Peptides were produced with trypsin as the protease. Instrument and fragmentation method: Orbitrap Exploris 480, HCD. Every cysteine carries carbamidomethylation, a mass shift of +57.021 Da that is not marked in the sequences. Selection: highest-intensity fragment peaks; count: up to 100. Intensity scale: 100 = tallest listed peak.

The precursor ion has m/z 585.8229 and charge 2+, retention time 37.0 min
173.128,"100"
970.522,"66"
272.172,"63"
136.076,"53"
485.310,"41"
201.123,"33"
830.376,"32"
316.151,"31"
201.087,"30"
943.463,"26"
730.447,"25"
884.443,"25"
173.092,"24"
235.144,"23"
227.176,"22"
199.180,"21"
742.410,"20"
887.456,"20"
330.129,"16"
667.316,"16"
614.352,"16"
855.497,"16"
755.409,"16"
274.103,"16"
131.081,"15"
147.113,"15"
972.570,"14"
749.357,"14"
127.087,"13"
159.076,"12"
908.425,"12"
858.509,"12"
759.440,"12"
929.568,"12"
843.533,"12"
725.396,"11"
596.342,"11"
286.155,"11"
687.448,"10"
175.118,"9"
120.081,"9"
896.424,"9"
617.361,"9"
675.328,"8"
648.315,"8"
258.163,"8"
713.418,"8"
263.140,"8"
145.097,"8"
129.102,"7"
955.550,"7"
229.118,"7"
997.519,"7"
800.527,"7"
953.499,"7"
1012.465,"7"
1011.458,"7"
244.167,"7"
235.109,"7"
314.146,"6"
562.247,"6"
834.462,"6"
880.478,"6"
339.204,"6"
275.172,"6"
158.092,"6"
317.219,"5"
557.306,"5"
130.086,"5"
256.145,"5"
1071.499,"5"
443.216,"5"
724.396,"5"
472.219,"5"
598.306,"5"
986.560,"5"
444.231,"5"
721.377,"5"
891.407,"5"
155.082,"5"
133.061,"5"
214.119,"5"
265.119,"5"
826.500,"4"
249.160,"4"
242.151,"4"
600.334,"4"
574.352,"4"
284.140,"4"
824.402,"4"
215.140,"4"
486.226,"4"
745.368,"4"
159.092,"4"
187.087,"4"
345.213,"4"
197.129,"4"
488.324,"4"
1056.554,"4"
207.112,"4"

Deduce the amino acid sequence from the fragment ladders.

A neutral mass of 1169.631 Da follows from the precursor at m/z 585.8229 with charge 2+.

The y series goes from the C-terminus, and its starting value is water plus a proton (19.018):
y1 147.113: +128.095 = K
y2 275.172: +128.059 = Q
y4 485.310: +210.138 = possibly L/I + P (order not shown)
y5 614.352: +129.042 = E
y6 742.410: +128.058 = Q
y7 855.497: +113.087 = L/I
y8 970.522: +115.025 = D
From the last y ion to the intact peptide (MH+): 200.12 = possibly L/I + S, or T + V (order not shown)

b ladder, starting at 1.007 for a proton, read from the N-terminus:
b2 201.123: +200.116 = possibly L/I + S, or T + V (order not shown)
b3 316.151: +115.028 = D

These singly charged ions give only part of the sequence: <200.116>DLQE<210.138>QK. L is written for L/I.

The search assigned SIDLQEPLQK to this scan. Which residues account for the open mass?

- SI: calculated 200.116, observed 200.116
- PL: calculated 210.137, observed 210.138
Whole peptide: calculated 1169.629 Da, measured 1169.631.

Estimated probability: 99%
Ions assigned: 147.11 y1 +K, 275.17 y2 +Q, 485.31 y4 +PL, 614.35 y5 +E, 742.41 y6 +Q, 855.50 y7 +L, 970.52 y8 +D, 201.12 b2 +SI, 316.15 b3 +D, 129.10 y1-H2O, 130.09 y1-NH3, 596.34 y5-H2O, 724.40 y6-H2O, 953.50 y8-NH3, 173.13 a2, 339.20 internal-PLQ